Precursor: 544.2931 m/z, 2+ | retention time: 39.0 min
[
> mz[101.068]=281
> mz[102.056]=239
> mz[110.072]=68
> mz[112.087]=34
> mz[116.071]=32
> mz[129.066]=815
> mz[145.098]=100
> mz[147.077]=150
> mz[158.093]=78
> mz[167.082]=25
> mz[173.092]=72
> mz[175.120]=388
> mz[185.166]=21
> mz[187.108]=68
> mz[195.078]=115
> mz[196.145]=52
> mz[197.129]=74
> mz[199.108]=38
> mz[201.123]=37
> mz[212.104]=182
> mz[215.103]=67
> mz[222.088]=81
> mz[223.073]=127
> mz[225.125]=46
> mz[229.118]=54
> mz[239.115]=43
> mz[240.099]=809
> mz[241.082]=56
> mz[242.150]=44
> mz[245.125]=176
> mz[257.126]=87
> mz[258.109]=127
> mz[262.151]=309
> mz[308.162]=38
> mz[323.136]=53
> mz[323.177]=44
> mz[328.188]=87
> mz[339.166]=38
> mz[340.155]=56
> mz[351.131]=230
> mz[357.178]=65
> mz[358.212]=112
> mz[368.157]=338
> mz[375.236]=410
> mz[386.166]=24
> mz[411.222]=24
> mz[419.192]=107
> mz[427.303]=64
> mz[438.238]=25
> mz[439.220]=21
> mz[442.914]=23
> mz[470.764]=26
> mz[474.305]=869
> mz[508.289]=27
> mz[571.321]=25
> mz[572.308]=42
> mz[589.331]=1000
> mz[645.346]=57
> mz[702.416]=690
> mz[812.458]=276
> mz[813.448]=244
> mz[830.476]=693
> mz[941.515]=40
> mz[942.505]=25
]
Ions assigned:
589.331  y5
474.305  y4
240.099  b2-H2O
830.476  y7
702.416  y6
375.236  y3
175.120  y1
368.157  b3-H2O
262.151  y2
812.458  y7-H2O
813.448  y7-NH3
102.056  a1
245.125  y2-NH3
258.109  b2
358.212  y3-NH3
257.126  internal-QQ
328.188  internal-LDV
158.093  y1-NH3
187.108  internal-DV-CO
215.103  internal-DV
357.178  internal-QLD
241.082  b2-NH3
229.118  internal-LD
242.150  internal-QL
572.308  y5-NH3
941.515  y8-NH3
201.123  internal-LS
112.087  imm R-NH3
470.764  y8-H2O²⁺
571.321  y5-H2O
386.166  b3
Leading candidate: EQQLDVLSR (prob. 0.99)
Modifications: none; Molecular formula: C45H78N14O17; Precursor mass error: +4.3 ppm; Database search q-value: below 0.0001; Observed mass: 1086.572 Da; Order not fixed by the main ion series: E1-Q2

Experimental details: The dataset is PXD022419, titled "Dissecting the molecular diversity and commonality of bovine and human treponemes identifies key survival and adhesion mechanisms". Sample details: material: cell pellet. Protease used: trypsin. Spectra from Q Exactive.